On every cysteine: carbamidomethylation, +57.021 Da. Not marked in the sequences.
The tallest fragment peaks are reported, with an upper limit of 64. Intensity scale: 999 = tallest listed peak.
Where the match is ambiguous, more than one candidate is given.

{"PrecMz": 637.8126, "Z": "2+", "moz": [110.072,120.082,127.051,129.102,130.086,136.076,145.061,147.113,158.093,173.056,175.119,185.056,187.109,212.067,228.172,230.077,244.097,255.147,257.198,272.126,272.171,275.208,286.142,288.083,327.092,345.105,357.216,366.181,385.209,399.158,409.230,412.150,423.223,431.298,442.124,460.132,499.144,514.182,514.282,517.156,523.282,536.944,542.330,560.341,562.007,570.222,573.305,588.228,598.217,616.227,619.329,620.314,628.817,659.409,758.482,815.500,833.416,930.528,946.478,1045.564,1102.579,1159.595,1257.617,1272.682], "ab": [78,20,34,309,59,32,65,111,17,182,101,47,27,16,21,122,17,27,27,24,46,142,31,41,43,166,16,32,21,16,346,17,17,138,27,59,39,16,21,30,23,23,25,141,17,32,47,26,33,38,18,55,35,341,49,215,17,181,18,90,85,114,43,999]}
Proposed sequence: DGGDDGVVEGVKK (firm, 99%)
PTMs: none; Molecular formula: C52H87N15O22; Monoisotopic mass: 1273.6150 Da; Share of listed intensity explained: 58%; Precursor neutral mass: 1273.611 Da; Termini: one end was not made by the enzyme
Peak annotations: 129.102 y1-H2O | 130.086 y1-NH3 | 145.061 a2 | 147.113 y1 | 173.056 b2 | 212.067 b3-H2O | 228.172 VK internal | 230.077 b3 | 257.198 y2-H2O | 272.126 DGV internal | 275.208 y2 | 286.142 VEG internal | 288.083 GDD internal | 327.092 b4-H2O | 345.105 b4 | 385.209 GVVE internal | 431.298 y4 | 442.124 b5-H2O | 460.132 b5 | 499.144 b6-H2O | 517.156 b6 | 523.282 y10 2+ | 542.330 y5-H2O | 560.341 y5 | 588.228 a7 | 598.217 b7-H2O | 616.227 b7 | 628.817 precursor-H2O 2+ | 659.409 y6 | 758.482 y7 | 815.500 y8 | 930.528 y9 | 1045.564 y10 | 1102.579 y11 | 1159.595 y12

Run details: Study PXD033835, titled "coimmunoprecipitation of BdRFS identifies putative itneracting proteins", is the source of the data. organism=Brachypodium distachyon. enzyme=trypsin. MS instrument: Q Exactive HF. These are deconvoluted peaks, so an ion of higher charge, the precursor included, can appear at its 1+ m/z.